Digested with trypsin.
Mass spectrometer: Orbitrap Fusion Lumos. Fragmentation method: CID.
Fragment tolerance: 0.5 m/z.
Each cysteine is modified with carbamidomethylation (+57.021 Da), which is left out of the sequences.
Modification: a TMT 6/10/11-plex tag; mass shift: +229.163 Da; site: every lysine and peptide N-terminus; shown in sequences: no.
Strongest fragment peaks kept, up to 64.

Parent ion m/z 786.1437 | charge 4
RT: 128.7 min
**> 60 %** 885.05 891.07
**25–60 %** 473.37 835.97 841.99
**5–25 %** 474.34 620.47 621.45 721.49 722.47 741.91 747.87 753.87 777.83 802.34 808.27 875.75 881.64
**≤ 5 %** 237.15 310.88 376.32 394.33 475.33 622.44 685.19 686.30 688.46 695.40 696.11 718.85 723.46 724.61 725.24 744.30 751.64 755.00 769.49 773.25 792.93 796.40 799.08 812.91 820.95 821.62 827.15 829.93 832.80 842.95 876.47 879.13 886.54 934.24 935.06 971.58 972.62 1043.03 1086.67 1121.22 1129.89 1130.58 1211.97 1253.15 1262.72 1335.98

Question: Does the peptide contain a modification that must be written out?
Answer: No reportable modification.

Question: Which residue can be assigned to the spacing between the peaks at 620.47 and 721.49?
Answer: The interval measures 101.02 and matches threonine (T), residue mass 101.05.

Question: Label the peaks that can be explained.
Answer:
  376.32 y1 +K
  473.37 y2 +P
  620.47 y3 +F
  721.49 y4 +T
  686.30 b4
  934.24 b15++
  935.06 y15-H2O++
  474.34 y2 M+1
  621.45 y3 M+1
  722.47 y4 M+1

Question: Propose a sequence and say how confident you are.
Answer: ATFHTPFSHLGQSPEGCSSYTFPK (99%)